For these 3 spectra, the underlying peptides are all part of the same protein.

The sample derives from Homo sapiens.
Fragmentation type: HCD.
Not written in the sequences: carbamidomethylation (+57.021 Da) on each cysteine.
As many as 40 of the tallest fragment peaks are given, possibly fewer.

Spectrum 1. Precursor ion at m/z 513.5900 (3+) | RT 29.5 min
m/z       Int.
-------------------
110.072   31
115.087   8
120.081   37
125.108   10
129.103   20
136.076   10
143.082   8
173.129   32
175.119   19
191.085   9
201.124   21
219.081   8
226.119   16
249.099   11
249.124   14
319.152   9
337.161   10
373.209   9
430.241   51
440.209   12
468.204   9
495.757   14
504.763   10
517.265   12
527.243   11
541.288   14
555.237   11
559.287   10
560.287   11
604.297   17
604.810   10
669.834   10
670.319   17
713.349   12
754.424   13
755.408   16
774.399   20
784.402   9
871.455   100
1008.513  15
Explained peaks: 373.209 [y3]; 517.265 [y5]; 604.297 [y6]; 774.399 [y8]; 871.455 [y9]; 1008.513 [y10]; 504.763 [y10(2+)]; 669.834 [y13(2+)]; 713.349 [y14(2+)]; 201.124 [b2]; 129.103 [y1-H2O]; 495.757 [y10-H2O(2+)]; 173.129 [a2]; 191.085 [internal SM-CO]; 219.081 [internal SM]; 337.161 [internal AQH]; 468.204 [internal MAQH]; 110.072 [Imm-H]
Suggested sequence: LSMAQHPGLSSGPEK, 90%

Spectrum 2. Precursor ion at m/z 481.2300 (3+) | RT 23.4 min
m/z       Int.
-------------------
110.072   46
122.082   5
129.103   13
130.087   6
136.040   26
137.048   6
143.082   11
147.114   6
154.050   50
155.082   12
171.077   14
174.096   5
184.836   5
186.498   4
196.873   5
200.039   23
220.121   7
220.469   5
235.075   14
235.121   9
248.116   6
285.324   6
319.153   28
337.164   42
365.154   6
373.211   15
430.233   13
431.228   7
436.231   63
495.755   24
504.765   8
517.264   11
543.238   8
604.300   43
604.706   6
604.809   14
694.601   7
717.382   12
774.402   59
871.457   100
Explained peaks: 147.114 [y1]; 373.211 [y3]; 430.233 [y4]; 517.264 [y5]; 604.300 [y6]; 717.382 [y7]; 774.402 [y8]; 871.457 [y9]; 436.231 [y9(2+)]; 504.765 [y10(2+)]; 235.075 [b2]; 129.103 [y1-H2O]; 130.087 [y1-NH3]; 495.755 [y10-H2O(2+)]; 171.077 [b2-CH4SO]; 155.082 [internal PG]; 235.121 [internal HP]; 337.164 [internal AQH]; 110.072 [Imm-H]
Suggested sequence: SM(ox)AQHPGLSSGPEK, 99%

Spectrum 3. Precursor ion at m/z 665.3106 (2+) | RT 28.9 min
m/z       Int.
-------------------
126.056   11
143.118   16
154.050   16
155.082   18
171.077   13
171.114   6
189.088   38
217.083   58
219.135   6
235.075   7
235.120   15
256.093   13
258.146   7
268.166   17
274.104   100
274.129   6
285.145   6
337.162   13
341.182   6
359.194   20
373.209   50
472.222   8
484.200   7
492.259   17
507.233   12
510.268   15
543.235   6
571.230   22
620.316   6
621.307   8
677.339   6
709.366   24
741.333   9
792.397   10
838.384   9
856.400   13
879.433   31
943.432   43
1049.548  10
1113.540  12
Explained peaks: 219.135 [y2]; 373.209 [y4]; 510.268 [y5]; 709.366 [y7]; 856.400 [y8]; 943.432 [y9]; 472.222 [y9(2+)]; 1113.540 [y11]; 217.083 [b2]; 274.104 [b3]; 258.146 [y3-H2O]; 492.259 [y5-H2O]; 620.316 [y6-H2O]; 792.397 [y8-CH4SO]; 838.384 [y8-H2O]; 879.433 [y9-CH4SO]; 256.093 [b3-H2O]; 189.088 [a2]; 143.118 [internal GL-CO]; 155.082 [internal PG]; 171.114 [internal GL]; 235.075 [internal SM(ox)]; 235.120 [internal HP]; 268.166 [internal PGL]; 337.162 [internal AQH]; 484.200 [internal M(ox)AQH]
Suggested sequence: SEGLSM(ox)AQHPGLS, 99%

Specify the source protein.
rRNA methyltransferase 1, mitochondrial (MRM1, Q6IN84).

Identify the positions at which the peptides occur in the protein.
SEGLSMAQHPGLS (330-342), LSMAQHPGLSSGPEK (333-347), SMAQHPGLSSGPEK (334-347).

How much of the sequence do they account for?
5% of the protein: 18 of 353 residues.